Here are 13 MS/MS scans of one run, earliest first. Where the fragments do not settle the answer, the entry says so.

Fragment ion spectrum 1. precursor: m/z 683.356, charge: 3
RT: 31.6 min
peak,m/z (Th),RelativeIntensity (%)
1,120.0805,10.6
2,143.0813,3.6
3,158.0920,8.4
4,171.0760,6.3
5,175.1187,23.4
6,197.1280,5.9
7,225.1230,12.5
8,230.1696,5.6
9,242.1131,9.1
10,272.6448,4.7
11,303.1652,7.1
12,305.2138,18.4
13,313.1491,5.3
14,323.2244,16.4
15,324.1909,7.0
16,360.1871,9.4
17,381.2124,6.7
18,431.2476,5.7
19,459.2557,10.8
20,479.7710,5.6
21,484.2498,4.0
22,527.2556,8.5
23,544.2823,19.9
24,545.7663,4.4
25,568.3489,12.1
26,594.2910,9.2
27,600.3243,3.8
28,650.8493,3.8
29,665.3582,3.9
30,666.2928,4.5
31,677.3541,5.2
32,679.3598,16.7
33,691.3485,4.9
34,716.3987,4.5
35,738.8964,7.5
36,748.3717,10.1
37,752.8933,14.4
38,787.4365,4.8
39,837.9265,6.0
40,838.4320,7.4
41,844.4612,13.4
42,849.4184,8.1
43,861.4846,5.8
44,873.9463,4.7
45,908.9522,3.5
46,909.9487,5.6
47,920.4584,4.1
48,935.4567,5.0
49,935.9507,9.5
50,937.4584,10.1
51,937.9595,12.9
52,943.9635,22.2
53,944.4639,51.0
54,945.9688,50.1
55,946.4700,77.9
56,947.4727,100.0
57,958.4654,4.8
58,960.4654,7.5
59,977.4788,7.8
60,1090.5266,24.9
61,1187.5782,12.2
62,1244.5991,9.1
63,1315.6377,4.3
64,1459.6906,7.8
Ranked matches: {"(tmtpro)-GARGSAGPP(ox)GATGFP(ox)GAAGR": "75%", "something else": "25%"}
Matched peaks:
1090.5266 y12
175.1187 y1
544.2823 y6
305.2138 intact tag
679.3598 b13++
752.8933 b14++
844.4612 b7-NH3
1187.5782 y13
120.0805 imm. F
748.3717 y8
594.2910 y13++
1244.5991 y14
242.1131 int. P(ox)GA
527.2556 y6-NH3
158.0920 y1-NH3
849.4184 y9
977.4788 y11
1459.6906 y17
838.4320 b16++ isotope
837.9265 b16++
861.4846 b7
431.2476 b7++
479.7710 b8++
313.1491 int. SAGP
677.3541 prec-H2O+++
691.3485 y7
787.4365 b6-NH3
272.6448 y6++
716.3987 b5-NH3
545.7663 y12++
1315.6377 y15
920.4584 y10
650.8493 b12++
600.3243 b11++

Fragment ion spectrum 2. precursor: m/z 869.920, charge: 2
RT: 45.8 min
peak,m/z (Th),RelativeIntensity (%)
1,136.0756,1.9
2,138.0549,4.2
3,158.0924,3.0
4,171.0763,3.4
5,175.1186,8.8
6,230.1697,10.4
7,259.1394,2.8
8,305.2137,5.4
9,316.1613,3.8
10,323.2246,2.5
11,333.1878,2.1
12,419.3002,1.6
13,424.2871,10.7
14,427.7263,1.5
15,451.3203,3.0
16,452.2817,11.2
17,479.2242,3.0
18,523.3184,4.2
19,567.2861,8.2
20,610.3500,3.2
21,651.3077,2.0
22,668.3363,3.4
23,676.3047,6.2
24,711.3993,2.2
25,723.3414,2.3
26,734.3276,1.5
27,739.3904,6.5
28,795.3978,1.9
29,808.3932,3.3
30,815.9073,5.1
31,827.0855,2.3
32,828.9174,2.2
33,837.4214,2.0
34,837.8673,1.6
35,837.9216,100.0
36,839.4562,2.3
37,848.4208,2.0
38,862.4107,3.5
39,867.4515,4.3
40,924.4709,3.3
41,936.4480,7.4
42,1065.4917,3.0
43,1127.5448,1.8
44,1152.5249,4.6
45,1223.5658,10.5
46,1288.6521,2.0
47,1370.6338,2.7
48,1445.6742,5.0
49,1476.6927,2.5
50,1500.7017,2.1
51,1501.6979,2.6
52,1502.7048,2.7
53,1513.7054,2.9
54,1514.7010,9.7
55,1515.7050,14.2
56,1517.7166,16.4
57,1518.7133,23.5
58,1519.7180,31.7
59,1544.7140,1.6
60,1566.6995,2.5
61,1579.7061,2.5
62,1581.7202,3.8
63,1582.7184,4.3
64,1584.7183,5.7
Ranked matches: {"(tmtpro)-FASQ(deam)QGM(ox)TAYGTR": "95%"}
Matched peaks:
837.9216 prec-CH4SO++
452.2817 b1
424.2871 a1
1223.5658 y12-CH4SO
175.1186 y1
567.2861 y5
936.4480 y9-CH4SO
739.3904 b4
305.2137 intact tag
1445.6742 b11-H2O
1152.5249 y11-CH4SO
867.4515 b5
523.3184 b2
316.1613 y3-NH3
668.3363 y6
808.3932 y8-CH4SO
924.4709 b6
610.3500 b3
1065.4917 y10-CH4SO
479.2242 y4-NH3
158.0924 y1-NH3
259.1394 y2-NH3
839.4562 a5
711.3993 a4
333.1878 y3
651.3077 y6-NH3
136.0756 imm. Y

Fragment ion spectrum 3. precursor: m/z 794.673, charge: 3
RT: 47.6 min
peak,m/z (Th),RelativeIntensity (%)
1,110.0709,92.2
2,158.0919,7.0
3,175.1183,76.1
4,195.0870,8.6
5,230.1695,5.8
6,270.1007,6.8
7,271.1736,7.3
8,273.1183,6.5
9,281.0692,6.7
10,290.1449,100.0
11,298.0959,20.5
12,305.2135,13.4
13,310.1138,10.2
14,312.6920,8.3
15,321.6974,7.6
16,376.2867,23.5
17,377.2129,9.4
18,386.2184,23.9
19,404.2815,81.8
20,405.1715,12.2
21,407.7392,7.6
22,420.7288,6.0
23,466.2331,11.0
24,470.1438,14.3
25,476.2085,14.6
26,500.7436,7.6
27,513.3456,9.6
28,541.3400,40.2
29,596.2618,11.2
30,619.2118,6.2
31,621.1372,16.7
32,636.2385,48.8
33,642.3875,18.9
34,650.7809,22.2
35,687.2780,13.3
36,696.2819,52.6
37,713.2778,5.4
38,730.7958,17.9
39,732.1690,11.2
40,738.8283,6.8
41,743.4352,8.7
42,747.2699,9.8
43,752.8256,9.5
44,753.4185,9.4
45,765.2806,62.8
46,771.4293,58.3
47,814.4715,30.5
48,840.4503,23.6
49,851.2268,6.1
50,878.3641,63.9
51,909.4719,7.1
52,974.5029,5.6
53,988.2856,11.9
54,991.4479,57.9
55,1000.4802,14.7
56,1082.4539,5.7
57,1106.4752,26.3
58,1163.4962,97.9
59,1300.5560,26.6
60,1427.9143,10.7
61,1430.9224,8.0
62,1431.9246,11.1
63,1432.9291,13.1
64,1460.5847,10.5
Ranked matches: {"(tmtpro)-VHTEC(cam)C(triox)HGDLLEC(cam)ADDR": "90%"}
Matched peaks:
290.1449 y2
1163.4962 y10
110.0709 imm. H
404.2815 b1
175.1183 y1
878.3641 y7
765.2806 y6
771.4293 b4
991.4479 y8
696.2819 b9++
636.2385 y5
541.3400 b2
1300.5560 y11
1106.4752 y9
386.2184 b4++
376.2867 a1
650.7809 y11++
642.3875 b3
476.2085 y4
305.2135 intact tag
687.2780 b9-H2O++
405.1715 y3
466.2331 b5++
310.1138 int. HGD
747.2699 y6-H2O
513.3456 a2
752.8256 b10++
377.2129 b4-H2O++
753.4185 b4-H2O
743.4352 a4
195.0870 int. HG
312.6920 b3-H2O++
321.6974 b3++
271.1736 b2++
158.0919 y1-NH3
273.1183 y2-NH3
619.2118 y5-NH3
1082.4539 b6

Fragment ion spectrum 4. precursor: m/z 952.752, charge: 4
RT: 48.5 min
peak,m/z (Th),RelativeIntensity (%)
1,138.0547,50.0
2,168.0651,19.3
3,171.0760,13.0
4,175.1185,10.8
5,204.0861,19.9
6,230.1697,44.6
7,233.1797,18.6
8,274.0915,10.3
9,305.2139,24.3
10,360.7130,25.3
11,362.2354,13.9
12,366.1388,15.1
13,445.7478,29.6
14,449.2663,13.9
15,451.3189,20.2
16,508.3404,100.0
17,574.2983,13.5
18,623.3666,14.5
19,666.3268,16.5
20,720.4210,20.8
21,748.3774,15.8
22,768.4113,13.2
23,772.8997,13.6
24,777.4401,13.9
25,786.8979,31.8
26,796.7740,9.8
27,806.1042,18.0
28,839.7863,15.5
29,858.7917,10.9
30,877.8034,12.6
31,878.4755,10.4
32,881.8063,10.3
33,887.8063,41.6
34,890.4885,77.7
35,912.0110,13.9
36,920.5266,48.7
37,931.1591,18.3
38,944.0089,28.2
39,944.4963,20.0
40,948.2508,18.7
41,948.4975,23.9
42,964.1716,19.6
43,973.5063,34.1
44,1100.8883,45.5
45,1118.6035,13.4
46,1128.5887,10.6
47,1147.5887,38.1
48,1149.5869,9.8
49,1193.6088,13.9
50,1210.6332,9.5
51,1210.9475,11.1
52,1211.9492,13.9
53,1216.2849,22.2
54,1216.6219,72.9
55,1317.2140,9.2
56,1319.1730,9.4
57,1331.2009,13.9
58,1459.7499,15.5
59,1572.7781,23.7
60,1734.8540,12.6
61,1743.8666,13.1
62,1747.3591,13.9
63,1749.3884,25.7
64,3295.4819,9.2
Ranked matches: {"(tmtpro)-GSP(ox)GEAGRP(ox)GEAGLP(ox)GAK(tmtpro)GLTGSP(ox)GSP(ox)GPDGK(tmtpro)": "70%", "something else": "30%"}
Matched peaks:
508.3404 y2
890.4885 y6
1100.8883 b30+++
887.8063 b23+++
1147.5887 y9
973.5063 b26+++
786.8979 b14++
445.7478 y6++
360.7130 y4++
305.2139 intact tag
948.4975 prec-NH3++++
1572.7781 b14
720.4210 y4
451.3189 y1
944.4963 b25+++
948.2508 prec-H2O++++
806.1042 b20+++
666.3268 b11++
748.3774 b5
839.7863 b21+++
1459.7499 b26++
623.3666 y3
1331.2009 b23++
449.2663 b2
777.4401 y5
362.2354 b1
772.8997 y14-H2O++
574.2983 y9++
1118.6035 y18++
768.4113 b19+++
171.0760 int. P(ox)G
858.7917 b22+++
1149.5869 y31+++

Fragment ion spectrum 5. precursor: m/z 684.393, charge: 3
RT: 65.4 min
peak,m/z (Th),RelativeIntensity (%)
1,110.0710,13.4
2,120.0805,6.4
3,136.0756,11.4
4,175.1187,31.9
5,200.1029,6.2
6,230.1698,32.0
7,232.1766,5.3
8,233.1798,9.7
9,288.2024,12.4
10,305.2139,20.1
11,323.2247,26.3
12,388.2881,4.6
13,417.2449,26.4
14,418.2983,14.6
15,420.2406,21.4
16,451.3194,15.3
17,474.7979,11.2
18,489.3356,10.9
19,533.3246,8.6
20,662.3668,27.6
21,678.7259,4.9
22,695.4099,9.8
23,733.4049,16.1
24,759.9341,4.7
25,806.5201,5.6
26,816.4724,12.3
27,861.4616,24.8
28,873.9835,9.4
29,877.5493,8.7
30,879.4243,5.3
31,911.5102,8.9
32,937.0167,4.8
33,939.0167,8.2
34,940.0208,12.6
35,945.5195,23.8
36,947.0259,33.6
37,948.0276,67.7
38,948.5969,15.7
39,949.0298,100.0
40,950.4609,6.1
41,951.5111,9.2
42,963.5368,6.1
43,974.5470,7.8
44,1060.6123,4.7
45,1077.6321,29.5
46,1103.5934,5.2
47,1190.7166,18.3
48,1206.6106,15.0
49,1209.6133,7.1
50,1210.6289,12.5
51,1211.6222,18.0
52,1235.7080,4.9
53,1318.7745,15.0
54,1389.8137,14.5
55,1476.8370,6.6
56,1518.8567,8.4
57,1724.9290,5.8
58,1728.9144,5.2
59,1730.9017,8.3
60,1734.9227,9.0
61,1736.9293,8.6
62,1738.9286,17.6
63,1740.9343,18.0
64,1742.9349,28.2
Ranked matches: unidentified

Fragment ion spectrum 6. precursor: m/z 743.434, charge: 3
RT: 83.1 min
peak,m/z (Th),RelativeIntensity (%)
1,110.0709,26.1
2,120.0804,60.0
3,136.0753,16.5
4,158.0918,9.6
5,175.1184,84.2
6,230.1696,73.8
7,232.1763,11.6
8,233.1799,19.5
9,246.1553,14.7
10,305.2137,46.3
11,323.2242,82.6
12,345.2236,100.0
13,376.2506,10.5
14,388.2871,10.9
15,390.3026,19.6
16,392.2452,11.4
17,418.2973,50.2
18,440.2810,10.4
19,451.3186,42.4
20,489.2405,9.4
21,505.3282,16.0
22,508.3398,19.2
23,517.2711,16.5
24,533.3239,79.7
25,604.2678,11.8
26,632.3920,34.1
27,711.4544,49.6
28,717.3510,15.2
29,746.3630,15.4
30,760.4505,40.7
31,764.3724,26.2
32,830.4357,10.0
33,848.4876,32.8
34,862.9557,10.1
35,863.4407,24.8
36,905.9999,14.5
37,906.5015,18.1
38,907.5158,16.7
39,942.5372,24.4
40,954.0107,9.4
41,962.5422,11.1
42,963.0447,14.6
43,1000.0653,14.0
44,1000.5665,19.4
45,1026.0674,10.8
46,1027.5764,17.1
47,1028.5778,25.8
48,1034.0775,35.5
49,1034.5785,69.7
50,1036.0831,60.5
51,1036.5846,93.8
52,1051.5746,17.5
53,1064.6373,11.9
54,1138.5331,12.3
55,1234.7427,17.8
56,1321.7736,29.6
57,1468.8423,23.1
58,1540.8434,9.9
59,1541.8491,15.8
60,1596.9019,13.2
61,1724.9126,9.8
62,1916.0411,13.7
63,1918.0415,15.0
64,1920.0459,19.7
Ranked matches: none found

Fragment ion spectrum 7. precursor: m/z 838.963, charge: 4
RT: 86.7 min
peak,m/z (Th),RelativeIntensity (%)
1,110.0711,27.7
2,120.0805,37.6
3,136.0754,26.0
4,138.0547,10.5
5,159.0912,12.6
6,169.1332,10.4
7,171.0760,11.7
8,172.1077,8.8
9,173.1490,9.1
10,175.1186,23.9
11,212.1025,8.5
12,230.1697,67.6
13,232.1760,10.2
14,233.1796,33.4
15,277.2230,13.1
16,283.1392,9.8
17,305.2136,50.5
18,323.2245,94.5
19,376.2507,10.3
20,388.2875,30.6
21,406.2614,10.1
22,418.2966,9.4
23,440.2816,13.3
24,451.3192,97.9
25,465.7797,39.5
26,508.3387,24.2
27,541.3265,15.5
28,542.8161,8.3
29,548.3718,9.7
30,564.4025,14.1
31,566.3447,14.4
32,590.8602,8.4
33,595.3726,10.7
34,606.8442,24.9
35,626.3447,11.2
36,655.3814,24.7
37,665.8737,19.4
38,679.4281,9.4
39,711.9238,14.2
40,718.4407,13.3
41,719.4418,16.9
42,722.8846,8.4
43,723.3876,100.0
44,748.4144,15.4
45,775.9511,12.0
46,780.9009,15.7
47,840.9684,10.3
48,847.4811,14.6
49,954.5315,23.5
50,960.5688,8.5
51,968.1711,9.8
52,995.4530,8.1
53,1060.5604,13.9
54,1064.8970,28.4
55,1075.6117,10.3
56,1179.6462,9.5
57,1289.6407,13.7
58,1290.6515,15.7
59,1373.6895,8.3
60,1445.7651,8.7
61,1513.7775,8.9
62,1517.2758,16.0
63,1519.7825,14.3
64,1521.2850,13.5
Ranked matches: {"(tmtpro)-TNEK(tmtpro)VELQELN(deam)DRFANYIDK(tmtpro)": "95%"}
Matched peaks:
723.3876 y9++
451.3192 y1
305.2136 intact tag
120.0805 imm. F
136.0754 imm. Y
655.3814 b6++
954.5315 b11++
665.8737 y8++
780.9009 y10++
541.3265 b4++
566.3447 y2
711.9238 b7++
775.9511 b8++
406.2614 b1
968.1711 b19+++
679.4281 y3
1445.7651 y9
590.8602 b5++

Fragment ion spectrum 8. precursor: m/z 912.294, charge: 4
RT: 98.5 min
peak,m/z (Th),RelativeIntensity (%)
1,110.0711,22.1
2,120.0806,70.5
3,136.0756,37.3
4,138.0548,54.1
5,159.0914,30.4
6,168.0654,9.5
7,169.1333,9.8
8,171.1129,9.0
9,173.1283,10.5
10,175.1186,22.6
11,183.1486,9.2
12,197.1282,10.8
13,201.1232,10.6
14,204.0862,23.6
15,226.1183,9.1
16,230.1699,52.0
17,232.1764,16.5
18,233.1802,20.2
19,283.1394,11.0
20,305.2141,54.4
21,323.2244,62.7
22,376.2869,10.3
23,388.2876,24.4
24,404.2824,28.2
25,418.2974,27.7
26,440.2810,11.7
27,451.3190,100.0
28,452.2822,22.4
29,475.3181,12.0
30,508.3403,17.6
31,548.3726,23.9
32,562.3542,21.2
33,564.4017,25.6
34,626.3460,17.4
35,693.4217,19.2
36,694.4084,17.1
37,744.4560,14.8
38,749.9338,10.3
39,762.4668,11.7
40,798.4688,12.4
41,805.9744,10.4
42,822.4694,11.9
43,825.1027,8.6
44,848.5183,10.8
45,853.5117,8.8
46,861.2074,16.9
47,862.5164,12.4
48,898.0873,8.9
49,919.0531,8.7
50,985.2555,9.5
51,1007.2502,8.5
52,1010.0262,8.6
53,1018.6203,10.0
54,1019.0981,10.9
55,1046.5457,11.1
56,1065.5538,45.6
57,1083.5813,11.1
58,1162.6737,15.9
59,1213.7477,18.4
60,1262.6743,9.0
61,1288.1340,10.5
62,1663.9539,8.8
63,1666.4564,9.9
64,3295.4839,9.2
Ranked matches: {"(tmtpro)-FLEQQN(deam)K(tmtpro)ILLAELEQ(deam)LK(tmtpro)GQGK(tmtpro)": "85%", "(tmtpro)-FLEQQ(deam)NK(tmtpro)ILLAELEQ(deam)LK(tmtpro)GQGK(tmtpro)": "10%"}
These differ only in where the modification sits.
Matched peaks, taking the likeliest candidate:
451.3190 y1
120.0806 imm. F
305.2141 intact tag
1065.5538 b6
452.2822 b1
693.4217 y4
508.3403 y2
694.4084 b3
861.2074 y15+++
862.5164 b9++
822.4694 b4
1019.0981 b12++
805.9744 b8++
1018.6203 y13++
985.2555 b17+++
853.5117 b9-H2O++
919.0531 b10++

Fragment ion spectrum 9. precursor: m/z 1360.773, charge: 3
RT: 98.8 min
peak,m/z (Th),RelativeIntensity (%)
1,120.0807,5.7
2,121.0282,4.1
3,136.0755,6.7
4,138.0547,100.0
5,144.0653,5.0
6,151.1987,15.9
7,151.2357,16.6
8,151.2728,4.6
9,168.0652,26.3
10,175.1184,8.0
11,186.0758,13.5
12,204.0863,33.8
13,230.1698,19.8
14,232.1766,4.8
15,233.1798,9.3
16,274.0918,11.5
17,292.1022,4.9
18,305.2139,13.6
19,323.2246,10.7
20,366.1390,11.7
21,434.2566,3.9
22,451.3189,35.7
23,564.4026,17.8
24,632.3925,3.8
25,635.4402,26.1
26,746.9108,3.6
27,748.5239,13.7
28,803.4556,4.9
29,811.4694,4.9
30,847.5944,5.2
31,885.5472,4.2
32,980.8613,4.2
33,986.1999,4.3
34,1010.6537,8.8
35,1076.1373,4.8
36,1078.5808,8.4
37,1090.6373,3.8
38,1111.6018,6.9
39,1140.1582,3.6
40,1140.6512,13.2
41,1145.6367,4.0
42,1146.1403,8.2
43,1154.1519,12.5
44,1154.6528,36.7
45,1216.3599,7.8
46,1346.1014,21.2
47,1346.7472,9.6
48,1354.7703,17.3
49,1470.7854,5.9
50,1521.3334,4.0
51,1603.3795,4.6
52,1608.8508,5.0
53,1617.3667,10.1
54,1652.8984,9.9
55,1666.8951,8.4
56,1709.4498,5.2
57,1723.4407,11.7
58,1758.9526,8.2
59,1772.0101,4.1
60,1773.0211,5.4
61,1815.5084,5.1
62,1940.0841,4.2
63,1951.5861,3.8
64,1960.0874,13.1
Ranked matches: {"(tmtpro)-EVVPRPRPGVTEATITGLEPGTEYTIYVIALK(tmtpro) as its M+2 isotope": "90%"}
Matched peaks:
1154.6528 b19++ isotope
451.3189 y1
635.4402 y3
564.4026 y2
748.5239 y4
305.2139 intact tag
1154.1519 b19++
1010.6537 y6
1146.1403 b19-NH3++ isotope
136.0755 imm. Y
1773.0211 y13 isotope
847.5944 y5
811.4694 b12++
885.5472 b5
1772.0101 y13
1145.6367 b19-NH3++
434.2566 b1
632.3925 b3

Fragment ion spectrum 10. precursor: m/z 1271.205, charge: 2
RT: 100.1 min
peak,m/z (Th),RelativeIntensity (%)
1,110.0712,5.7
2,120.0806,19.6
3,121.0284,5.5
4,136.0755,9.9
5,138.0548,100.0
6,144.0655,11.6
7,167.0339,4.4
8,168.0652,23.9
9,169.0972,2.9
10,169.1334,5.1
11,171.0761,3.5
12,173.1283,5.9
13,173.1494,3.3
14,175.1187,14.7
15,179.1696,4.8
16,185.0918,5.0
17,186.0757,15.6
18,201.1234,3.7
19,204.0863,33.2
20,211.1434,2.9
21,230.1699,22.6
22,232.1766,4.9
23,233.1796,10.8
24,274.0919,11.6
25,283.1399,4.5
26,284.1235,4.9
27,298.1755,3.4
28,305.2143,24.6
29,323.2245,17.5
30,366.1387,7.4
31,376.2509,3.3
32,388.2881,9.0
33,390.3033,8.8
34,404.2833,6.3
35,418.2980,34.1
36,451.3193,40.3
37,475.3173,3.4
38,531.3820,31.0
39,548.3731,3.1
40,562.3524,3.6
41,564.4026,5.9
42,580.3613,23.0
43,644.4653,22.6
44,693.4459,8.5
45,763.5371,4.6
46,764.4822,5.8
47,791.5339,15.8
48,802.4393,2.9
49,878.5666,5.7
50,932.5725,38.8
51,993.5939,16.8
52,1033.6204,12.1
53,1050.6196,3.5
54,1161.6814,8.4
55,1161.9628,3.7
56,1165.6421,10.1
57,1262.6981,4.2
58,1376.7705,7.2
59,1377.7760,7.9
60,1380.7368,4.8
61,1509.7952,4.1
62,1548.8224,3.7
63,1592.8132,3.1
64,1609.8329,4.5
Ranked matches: {"(tmtpro)-LLLFSDGN(deam)SQGATPAAIEK(tmtpro)": "98%"}
Matched peaks:
451.3193 y1
932.5725 y6
418.2980 b1
531.3820 b2
305.2143 intact tag
580.3613 y2
644.4653 b3
120.0806 imm. F
993.5939 b6
791.5339 b4
1033.6204 y7
1165.6421 b8
390.3033 a1
693.4459 y3
1161.6814 y9
1377.7760 y11 isotope
1376.7705 y11
764.4822 y4
878.5666 b5
1380.7368 b10
763.5371 a4
1609.8329 b13
1262.6981 prec-NH3++
1548.8224 y13
562.3524 y2-H2O
1050.6196 b7
1592.8132 b13-NH3
169.0972 int. PA

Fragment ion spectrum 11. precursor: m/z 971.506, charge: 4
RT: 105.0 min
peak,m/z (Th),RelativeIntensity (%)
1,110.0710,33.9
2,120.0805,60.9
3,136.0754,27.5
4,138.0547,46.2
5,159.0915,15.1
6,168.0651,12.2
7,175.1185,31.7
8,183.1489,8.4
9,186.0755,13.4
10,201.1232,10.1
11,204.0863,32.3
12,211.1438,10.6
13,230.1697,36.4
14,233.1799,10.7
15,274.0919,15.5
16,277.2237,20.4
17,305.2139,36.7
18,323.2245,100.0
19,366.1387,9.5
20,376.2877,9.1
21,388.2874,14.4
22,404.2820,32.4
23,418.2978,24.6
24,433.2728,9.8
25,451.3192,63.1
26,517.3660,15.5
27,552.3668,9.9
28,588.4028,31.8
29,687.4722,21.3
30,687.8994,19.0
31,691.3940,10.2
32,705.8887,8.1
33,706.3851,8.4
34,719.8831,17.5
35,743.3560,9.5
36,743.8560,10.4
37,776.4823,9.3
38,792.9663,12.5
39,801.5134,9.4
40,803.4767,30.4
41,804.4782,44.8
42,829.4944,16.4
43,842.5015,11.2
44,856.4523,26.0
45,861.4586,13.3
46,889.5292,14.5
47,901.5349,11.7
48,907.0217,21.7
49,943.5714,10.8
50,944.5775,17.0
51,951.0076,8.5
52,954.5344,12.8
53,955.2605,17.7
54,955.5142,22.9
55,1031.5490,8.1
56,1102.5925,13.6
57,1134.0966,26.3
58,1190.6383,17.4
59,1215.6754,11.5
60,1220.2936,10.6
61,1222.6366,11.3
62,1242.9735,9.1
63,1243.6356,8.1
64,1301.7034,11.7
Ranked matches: {"(tmtpro)-VLAVNQENEHLM(ox)EDYEK(tmtpro)LASDLLEWIR as its M+1 isotope": "85%", "(tmtpro)-VLAVNQEN(deam)EHLM(ox)EDYEK(tmtpro)LASDLLEWIR": "5%"}
A deamidated peptide is hard to tell from a heavier isotope of the unmodified one.
Matched peaks, taking the likeliest candidate:
305.2139 intact tag
110.0710 imm. H
404.2820 b1
588.4028 b3
175.1185 y1
136.0754 imm. Y
955.5142 prec-CH4SO++++ isotope
687.4722 b4
955.2605 prec-CH4SO++++
719.8831 b10++
1190.6383 y17-CH4SO++
829.4944 y6
517.3660 b2
159.0915 imm. W
1102.5925 y9
1301.7034 b9
1215.6754 y10
1222.6366 y17++
801.5134 b5
376.2877 a1
1031.5490 y8

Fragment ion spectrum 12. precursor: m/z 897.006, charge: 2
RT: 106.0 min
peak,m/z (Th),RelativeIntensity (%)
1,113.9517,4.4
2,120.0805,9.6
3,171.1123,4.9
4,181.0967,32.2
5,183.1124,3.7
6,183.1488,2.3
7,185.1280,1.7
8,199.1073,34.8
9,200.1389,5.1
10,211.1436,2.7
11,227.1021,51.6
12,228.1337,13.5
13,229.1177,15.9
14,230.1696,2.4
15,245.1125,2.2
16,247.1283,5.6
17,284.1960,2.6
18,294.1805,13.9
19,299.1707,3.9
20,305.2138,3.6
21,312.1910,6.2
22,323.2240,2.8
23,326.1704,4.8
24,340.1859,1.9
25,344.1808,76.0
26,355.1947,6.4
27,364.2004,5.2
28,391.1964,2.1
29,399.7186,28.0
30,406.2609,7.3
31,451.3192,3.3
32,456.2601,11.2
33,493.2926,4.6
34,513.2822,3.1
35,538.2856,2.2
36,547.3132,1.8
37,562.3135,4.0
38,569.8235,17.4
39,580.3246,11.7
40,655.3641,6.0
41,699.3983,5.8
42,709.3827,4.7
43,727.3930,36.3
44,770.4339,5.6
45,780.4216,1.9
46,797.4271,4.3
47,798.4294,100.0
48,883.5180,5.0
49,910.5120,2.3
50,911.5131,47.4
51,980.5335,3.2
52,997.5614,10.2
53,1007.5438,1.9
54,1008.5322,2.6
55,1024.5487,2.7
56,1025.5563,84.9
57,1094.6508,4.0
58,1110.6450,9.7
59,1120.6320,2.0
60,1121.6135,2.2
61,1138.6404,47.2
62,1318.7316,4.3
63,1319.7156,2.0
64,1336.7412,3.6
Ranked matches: {"(tmtpro)-TSSFALNLPTLPEV": "99%"}
Matched peaks:
798.4294 b5
1025.5563 b7
344.1808 y3
227.1021 int. PE
911.5131 b6
1138.6404 b8
727.3930 b4
199.1073 int. PT
181.0967 int. PT-H2O
229.1177 y2-H2O
294.1805 int. LPT-H2O
228.1337 int. LN
580.3246 b3
997.5614 a7
1110.6450 a8
120.0805 imm. F
406.2609 b1
312.1910 int. LPT
655.3641 y6
699.3983 a4
247.1283 y2
770.4339 a5
200.1389 int. LN-CO
883.5180 a6
171.1123 int. PT-CO
326.1704 y3-H2O
709.3827 b4-H2O
493.2926 b2
1318.7316 b10-H2O
562.3135 b3-H2O
299.1707 int. ALN
305.2138 intact tag
1336.7412 b10
211.1436 int. LP
1008.5322 b7-NH3
183.1488 int. LP-CO
1121.6135 b8-NH3
538.2856 int. PTLPE
1319.7156 b10-NH3
1120.6320 b8-H2O
1007.5438 b7-H2O
340.1859 int. LPE
780.4216 b5-H2O
185.1280 int. AL

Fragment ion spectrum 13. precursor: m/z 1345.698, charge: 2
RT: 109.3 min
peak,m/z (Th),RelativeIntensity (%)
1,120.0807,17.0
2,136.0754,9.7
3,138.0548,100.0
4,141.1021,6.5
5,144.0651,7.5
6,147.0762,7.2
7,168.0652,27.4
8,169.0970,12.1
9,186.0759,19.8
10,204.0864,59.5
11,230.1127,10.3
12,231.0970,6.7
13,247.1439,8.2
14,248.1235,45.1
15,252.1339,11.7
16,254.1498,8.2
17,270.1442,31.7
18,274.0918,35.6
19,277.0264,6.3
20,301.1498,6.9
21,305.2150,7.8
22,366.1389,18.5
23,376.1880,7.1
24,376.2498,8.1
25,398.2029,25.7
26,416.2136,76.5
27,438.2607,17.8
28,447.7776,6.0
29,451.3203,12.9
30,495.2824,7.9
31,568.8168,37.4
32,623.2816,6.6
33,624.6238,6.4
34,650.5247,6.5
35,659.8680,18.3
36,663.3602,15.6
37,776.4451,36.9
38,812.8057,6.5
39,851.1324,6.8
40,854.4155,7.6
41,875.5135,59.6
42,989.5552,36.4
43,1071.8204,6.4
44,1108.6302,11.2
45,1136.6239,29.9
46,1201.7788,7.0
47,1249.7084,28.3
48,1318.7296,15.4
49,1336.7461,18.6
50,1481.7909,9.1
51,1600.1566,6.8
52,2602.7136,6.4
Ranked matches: {"(tmtpro)-AGTELVNFLSYFVELGTQ(deam)PATQ": "45%", "(tmtpro)-AGTELVNFLSYFVELGTQPATQ as its M+1 isotope": "45%"}
A deamidated peptide is hard to tell from a heavier isotope of the unmodified one.
Matched peaks, taking the likeliest candidate:
416.2136 y4
875.5135 b6
248.1235 y2
776.4451 b5
989.5552 b7
270.1442 int. PAT
1136.6239 b8
1249.7084 b9
398.2029 y4-H2O
1336.7461 b10
120.0807 imm. F
663.3602 b4
1318.7296 b10-H2O
169.0970 int. PA
252.1339 int. PAT-H2O
1108.6302 a8
230.1127 y2-H2O
136.0754 imm. Y
1481.7909 b11-H2O
247.1439 int. FV
376.2498 b1
305.2150 intact tag
147.0762 y1
376.1880 int. FVE
301.1498 y3-H2O
231.0970 y2-NH3
141.1021 int. PA-CO

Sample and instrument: In terms of species, the sample is from Homo sapiens. Proteolytic enzyme: trypsin. Instrument: Orbitrap Exploris 480 (fragmentation by HCD).